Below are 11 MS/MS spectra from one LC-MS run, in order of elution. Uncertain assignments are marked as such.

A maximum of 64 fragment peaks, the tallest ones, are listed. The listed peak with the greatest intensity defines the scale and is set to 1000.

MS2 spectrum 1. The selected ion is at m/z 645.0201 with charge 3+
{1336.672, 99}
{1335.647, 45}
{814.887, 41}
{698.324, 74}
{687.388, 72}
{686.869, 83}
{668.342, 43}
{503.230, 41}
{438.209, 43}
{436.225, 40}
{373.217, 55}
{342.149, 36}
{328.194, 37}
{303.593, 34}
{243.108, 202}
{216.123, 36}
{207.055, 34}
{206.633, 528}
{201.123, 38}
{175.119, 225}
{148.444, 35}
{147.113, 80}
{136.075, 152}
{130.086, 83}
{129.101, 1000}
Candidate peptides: no reliable match

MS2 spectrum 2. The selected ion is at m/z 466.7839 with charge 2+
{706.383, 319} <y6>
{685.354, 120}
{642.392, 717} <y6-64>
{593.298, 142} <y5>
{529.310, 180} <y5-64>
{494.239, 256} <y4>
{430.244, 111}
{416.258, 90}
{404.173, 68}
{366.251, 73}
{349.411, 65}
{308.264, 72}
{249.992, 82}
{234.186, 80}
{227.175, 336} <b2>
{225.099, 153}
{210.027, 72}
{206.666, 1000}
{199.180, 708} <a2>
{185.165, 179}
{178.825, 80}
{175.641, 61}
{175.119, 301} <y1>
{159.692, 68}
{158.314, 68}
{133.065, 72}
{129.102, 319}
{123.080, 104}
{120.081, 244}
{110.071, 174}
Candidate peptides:
1. LLLVM(ox)ATR (prob. 0.80)
2. another sequence or form (prob. 0.20)

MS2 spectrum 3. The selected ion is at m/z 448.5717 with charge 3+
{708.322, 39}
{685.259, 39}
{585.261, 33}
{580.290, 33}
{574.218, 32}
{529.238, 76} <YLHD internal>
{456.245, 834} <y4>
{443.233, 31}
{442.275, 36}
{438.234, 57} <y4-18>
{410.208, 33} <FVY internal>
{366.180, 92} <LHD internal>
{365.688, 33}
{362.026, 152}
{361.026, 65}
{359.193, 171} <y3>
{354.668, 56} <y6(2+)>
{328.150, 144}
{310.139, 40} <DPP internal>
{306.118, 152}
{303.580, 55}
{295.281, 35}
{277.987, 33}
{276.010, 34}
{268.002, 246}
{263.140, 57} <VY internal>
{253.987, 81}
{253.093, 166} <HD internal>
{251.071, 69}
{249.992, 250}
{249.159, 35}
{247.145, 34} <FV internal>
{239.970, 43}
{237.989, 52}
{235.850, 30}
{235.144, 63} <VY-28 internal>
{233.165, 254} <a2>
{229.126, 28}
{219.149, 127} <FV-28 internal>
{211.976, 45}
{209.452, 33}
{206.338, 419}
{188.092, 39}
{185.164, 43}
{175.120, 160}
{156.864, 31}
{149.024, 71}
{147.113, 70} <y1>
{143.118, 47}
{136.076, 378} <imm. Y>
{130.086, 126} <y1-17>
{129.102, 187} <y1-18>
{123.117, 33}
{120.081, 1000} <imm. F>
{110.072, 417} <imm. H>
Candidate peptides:
1. LFVYLHDPPDK (prob. 0.50)
2. another sequence or form (prob. 0.50)

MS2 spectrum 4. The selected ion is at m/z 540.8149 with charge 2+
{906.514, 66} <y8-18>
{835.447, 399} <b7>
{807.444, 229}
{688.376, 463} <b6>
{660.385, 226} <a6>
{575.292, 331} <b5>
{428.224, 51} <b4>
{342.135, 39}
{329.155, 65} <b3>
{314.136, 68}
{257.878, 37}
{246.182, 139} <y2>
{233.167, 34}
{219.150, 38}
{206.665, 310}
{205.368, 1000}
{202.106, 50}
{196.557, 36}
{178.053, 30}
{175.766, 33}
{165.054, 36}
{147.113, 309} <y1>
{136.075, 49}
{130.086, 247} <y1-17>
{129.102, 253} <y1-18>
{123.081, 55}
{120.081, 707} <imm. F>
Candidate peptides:
1. RGDVFIFVK (prob. 0.98)
Order taken from the database: R1-D3

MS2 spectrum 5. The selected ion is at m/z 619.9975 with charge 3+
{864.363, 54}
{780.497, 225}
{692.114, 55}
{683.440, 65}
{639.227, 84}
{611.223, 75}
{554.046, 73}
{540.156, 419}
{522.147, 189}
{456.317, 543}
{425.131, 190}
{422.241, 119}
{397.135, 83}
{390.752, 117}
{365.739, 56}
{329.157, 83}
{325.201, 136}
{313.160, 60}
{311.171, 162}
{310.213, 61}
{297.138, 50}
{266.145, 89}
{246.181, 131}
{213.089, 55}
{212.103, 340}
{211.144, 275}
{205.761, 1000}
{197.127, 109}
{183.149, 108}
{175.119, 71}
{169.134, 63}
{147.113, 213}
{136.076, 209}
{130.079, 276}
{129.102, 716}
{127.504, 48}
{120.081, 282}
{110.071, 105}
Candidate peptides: unknown

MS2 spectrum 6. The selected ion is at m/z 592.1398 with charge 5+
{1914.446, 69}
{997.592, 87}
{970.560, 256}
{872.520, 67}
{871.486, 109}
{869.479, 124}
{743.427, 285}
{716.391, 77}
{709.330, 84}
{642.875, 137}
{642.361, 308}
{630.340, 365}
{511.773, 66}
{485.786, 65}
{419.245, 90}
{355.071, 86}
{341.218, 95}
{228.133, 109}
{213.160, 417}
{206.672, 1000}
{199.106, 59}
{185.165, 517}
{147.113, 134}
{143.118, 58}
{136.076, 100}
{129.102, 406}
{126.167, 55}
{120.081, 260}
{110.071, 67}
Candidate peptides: no peptide assigned

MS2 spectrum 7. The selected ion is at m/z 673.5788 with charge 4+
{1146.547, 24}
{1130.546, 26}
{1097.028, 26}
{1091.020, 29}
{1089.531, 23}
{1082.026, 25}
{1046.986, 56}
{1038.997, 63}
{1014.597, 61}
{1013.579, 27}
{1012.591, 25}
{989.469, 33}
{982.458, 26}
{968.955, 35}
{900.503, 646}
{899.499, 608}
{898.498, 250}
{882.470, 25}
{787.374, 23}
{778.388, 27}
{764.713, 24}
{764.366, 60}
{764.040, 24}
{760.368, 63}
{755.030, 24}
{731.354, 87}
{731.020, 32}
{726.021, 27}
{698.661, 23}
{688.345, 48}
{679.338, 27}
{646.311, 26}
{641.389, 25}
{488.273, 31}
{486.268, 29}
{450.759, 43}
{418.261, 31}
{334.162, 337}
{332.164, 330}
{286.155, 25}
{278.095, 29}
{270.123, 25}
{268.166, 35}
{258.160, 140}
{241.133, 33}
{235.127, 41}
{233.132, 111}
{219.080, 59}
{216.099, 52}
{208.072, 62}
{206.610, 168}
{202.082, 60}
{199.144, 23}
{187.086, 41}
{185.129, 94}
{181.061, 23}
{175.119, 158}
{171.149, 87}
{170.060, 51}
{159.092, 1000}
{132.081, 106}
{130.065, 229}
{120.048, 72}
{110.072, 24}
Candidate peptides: unidentified

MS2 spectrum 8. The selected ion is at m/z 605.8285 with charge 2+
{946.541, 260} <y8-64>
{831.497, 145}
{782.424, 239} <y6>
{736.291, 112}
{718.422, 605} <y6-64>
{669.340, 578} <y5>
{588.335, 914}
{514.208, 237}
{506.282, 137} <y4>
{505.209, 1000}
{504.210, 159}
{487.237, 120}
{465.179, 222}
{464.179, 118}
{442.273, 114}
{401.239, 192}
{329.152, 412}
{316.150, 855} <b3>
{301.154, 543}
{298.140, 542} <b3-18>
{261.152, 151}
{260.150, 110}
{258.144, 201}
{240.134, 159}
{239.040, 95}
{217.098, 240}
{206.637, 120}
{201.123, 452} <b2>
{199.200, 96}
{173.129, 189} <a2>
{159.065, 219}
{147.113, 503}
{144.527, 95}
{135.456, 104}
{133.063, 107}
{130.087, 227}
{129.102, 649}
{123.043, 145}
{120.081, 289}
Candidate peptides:
1. LSDLLYLM(ox)AR (prob. 0.85)
2. another sequence or form (prob. 0.15)
Order taken from the database: L1-S2, L7-R10

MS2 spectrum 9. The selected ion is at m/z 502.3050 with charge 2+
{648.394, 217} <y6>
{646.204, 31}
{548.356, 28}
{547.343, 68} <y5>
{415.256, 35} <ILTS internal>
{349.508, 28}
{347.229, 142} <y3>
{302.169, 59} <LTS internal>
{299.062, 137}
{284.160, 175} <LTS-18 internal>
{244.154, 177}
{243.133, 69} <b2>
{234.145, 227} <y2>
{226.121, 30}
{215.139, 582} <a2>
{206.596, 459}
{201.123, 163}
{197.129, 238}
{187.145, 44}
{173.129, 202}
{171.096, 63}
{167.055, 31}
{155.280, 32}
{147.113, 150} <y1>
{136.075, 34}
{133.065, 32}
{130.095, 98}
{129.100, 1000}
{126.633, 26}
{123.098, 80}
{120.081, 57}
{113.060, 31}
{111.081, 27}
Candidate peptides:
1. EILTSLLSK (prob. 0.95)
Order taken from the database: E1-I2, S5-L6

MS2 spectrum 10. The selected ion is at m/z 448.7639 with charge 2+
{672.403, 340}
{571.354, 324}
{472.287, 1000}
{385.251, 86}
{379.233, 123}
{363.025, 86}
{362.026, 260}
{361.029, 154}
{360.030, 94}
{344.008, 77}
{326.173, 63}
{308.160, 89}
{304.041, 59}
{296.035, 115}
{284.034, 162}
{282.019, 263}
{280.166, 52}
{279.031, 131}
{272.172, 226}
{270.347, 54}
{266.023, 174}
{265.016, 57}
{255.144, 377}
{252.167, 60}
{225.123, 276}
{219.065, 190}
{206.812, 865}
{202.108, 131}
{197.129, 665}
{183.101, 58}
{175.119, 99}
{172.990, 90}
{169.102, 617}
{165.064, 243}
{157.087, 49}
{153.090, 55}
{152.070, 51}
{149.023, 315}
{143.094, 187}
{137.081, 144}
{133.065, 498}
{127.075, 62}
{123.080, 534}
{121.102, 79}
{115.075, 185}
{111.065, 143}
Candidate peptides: none found

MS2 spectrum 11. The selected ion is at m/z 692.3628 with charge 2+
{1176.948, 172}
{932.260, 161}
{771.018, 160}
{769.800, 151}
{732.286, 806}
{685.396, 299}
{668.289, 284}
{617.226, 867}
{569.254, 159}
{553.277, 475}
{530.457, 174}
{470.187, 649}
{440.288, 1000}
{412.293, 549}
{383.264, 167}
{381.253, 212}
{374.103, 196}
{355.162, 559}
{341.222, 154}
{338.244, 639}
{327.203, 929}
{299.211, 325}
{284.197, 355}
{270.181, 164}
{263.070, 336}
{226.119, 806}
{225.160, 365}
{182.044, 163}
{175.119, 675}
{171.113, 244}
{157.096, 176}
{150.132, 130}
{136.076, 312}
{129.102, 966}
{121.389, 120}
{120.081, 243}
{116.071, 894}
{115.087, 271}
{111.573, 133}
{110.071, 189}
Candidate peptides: no reliable match

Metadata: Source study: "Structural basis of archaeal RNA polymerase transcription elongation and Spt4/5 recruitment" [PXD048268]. This one is from Pyrococcus furiosus. His-tag pulldown on MagneHis beads from lysed cells, acetone precipitation, SDS-PAGE with 23 gel slices, in-gel trypsin digestion, C18 nanoLC, Q Exactive HF DDA Top30; Mascot-merged results per lane. The sample: material: His-tag affinity eluate from cell lysate; genotype: His-tagged rpoD (RNA polymerase subunit D); treatment: pulldown bait: His-tagged RNA polymerase; time: 12 hours growth; medium: half-strength SME with yeast extract, peptone, pyruvate; setting: 95 °C, anaerobic. The proteins underwent trypsin digestion. Instrument: Q Exactive HF.